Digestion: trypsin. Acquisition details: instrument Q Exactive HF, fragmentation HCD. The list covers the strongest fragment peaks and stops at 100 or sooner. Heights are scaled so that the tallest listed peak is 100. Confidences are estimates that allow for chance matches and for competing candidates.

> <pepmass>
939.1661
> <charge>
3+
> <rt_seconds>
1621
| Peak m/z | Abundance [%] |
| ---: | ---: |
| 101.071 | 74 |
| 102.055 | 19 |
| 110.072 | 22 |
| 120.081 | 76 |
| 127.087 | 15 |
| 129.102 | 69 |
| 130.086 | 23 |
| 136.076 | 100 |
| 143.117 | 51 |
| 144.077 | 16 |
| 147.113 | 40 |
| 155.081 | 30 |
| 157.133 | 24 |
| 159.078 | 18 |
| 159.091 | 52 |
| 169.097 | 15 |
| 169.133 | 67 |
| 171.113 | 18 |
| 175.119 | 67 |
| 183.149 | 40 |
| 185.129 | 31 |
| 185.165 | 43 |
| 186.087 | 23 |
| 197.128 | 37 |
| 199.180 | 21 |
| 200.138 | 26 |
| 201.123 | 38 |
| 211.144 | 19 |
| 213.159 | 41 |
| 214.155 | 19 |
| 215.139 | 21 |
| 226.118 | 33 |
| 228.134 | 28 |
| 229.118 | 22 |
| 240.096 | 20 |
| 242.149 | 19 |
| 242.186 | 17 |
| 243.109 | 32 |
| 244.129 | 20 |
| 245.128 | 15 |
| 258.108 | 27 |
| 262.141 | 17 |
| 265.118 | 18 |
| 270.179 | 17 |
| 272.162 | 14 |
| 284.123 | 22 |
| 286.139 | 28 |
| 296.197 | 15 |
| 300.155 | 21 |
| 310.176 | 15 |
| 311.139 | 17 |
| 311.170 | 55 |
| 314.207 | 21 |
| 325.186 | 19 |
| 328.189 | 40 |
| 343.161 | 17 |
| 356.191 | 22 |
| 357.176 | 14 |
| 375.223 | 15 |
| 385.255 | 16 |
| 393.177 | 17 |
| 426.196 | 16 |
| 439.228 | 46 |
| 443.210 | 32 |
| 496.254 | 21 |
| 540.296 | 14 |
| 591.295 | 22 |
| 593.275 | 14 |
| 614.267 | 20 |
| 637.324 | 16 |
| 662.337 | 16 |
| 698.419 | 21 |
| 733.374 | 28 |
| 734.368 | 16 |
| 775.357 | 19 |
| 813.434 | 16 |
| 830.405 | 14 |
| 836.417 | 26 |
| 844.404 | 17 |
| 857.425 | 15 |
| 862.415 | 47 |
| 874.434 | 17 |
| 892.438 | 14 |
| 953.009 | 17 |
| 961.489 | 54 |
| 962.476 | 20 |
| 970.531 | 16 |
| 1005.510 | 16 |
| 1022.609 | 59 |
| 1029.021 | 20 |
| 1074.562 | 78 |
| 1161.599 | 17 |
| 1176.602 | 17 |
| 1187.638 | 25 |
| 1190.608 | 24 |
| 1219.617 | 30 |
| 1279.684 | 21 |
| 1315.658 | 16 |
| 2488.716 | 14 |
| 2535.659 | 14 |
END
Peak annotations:
* 147.113 = y1+ +K
* 262.141 = y2+ +D
* 375.223 = y3+ +I
* 591.295 = y5+ +TD
* 662.337 = y6+ +A
* 733.374 = y7+ +A
* 862.415 = y8+ +E
* 961.489 = y9+ +V
* 1074.562 = y10+ +L
* 1187.638 = y11+ +I
* 813.434 = y15++
* 213.159 = b2+ +LV
* 314.207 = b3+ +T
* 892.438 = b8+
* 1005.510 = b9+ +L
* 1190.608 = b11+ +GQ
* 129.102 = y1-H2O+
* 130.086 = y1-NH3+
* 244.129 = y2-H2O+
* 844.404 = y8-H2O+
* 1161.599 = y22-NH3++
* 296.197 = b3-H2O+
* 874.434 = b8-H2O+
* 185.165 = a2+
* 242.149 = internal-ALG
* 300.155 = internal-DAL
* 311.170 = internal-PVN
* 325.186 = internal-QPV
* 356.191 = internal-NQI
* 357.176 = internal-DALG
* 393.177 = internal-TYQ
* 439.228 = internal-QPVN
* 101.071 = imm. Q
* 102.055 = imm. E
* 136.076 = imm. Y
Proposed peptide: LVTYQTDALGQPVNQILVEAATDIDK (probable)
Elemental formula: C124H203N31O43 | Calculated monoisotopic mass: 2814.4651 Da | Error: +4.0 ppm | Bonds covered: 15 of 25 | Order taken from the database: L1-V2, Y4-A8, G10-Q11, P12-Q15, T22-D23